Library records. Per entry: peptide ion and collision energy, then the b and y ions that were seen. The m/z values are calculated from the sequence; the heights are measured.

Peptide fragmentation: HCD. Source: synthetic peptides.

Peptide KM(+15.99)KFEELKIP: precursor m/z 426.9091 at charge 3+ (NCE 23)
582.33/100% [b9++]
116.07/89% [y1]
525.79/42% [b8++]
229.15/6% [y2]
922.47/5% [b7]
575.81/3% [y9++]
461.74/3% [b7++]
340.68/2% [b5++]
470.33/2% [y4]
405.20/1% [b6++]
599.38/1% [y5]
404.23/1% [b3]
276.14/1% [b2]
1050.57/1% [b8]
809.39/1% [b6]
502.29/1% [y8++]
357.25/1% [y3]
438.25/1% [y7++]

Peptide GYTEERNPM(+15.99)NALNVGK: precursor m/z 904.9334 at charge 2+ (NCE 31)
204.13/100% [y2]
303.20/85% [y3]
640.27/73% [b11++]
417.25/65% [y4]
850.37/54% [b7]
1392.62/28% [b12]
794.89/25% [y14++]
147.11/25% [y1]
530.33/23% [y5]
803.37/23% [b14++]
601.37/21% [y6]

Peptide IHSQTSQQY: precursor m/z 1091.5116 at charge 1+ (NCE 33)
251.15/100% [b2]
910.44/63% [b8]
782.38/54% [b7]
466.24/51% [b4]
338.18/46% [b3]
567.29/37% [b5]
978.43/31% [y8]
654.32/19% [b6]

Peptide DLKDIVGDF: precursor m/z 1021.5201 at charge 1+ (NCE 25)
684.39/100% [b6]
585.32/92% [b5]
856.44/61% [b8]
472.24/58% [b4]
741.41/22% [b7]
906.49/17% [y8]
793.41/17% [y7]
357.21/15% [b3]
665.31/6% [y6]
437.20/5% [y4]
229.12/4% [b2]
550.29/3% [y5]

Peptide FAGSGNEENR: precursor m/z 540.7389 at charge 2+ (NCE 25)
862.36/100% [y8]
219.11/44% [b2]
718.31/30% [y6]
933.40/19% [y9]
467.20/19% [y9++]
431.69/15% [y8++]
805.34/15% [y7]
661.29/11% [y5]
276.13/10% [b3]
663.27/9% [b7]
418.20/9% [y3]
547.25/8% [y4]
363.17/7% [b4]
289.16/6% [y2]
175.12/2% [y1]
403.18/2% [y7++]
331.15/1% [y5++]

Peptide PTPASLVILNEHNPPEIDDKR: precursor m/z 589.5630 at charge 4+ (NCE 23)
719.71/100% [y19+++]
199.11/29% [b2]
788.89/12% [y13++]
845.43/11% [y14++]
732.35/11% [y12++]
753.40/6% [y20+++]
666.38/6% [b7]
563.96/6% [y14+++]
894.97/5% [y15++]
323.68/5% [y5++]
567.31/4% [b6]
485.25/4% [y8++]
303.21/4% [y2]
596.98/4% [y15+++]
995.02/4% [y17++]
663.68/3% [y17+++]
693.87/3% [b13++]
610.80/3% [y10++]
969.50/3% [y8]
969.50/3% [b18++]
533.27/3% [y4]
152.11/2% [y2++]
526.26/2% [y13+++]
855.45/2% [b16++]
675.33/2% [y11++]
646.35/2% [y5]
687.36/2% [y18+++]
542.28/2% [y9++]
1030.54/1% [y18++]
872.45/1% [y7]
209.62/1% [y3++]
367.20/1% [b4]
454.23/1% [b5]
951.51/1% [y16++]
488.57/1% [y12+++]
1027.02/1% [b19++]
175.12/1% [y1]
634.67/1% [y16+++]
775.39/1% [y6]
436.73/1% [y7++]
418.24/1% [y3]
790.93/1% [b15++]